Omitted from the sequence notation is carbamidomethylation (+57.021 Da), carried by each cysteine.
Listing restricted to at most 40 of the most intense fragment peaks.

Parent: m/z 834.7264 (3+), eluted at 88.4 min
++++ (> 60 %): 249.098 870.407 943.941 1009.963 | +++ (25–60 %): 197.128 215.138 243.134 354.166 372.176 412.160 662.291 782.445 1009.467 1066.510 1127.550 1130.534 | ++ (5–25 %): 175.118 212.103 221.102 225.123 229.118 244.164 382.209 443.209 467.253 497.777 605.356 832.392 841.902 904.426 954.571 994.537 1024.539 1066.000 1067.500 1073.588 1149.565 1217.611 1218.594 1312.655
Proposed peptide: ELELMFGCQVEGDAAETPPRPR
Match probability: 90%
Could also be: n/a
Modifications: only the fixed ones | Formula: C106H168N30O36S2 | Calculated mass: 2501.1679 Da | Matched intensity: 58% | Backbone bonds with an ion: 8 of 21 | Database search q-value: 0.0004 | Source protein: Dual specificity mitogen-activated protein kinase kinase 1 (MAP2K1, Q02750) | Taxon: Homo sapiens | Order taken from the database: E1-L2, C8-D13, A14-P21
Explained peaks: 175.118 [y1], 215.138 [a2], 225.123 [b2-H2O], 229.118 [internal VE], 243.134 [b2], 354.166 [b3-H2O], 372.176 [b3], 467.253 [b4-H2O], 497.777 [y9++], 605.356 [y5-NH3], 841.902 [y15++], 870.407 [y16++], 943.941 [y17++], 994.537 [y9], 1009.467 [y18++], 1009.963 [y18++ 13C], 1066.000 [y19++], 1066.510 [y19++ 13C], 1130.534 [y20++], 1149.565 [y11-NH3]

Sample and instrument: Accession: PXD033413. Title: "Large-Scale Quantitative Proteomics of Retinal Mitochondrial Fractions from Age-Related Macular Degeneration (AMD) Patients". The origin of the sample is Homo sapiens. Conditions of this sample: material: retinal pigment epithelium, organelle-enriched fraction; clinical group: early AMD (Minnesota Grading System stage 2). Protease used: trypsin. Acquisition was done on Orbitrap Fusion Lumos.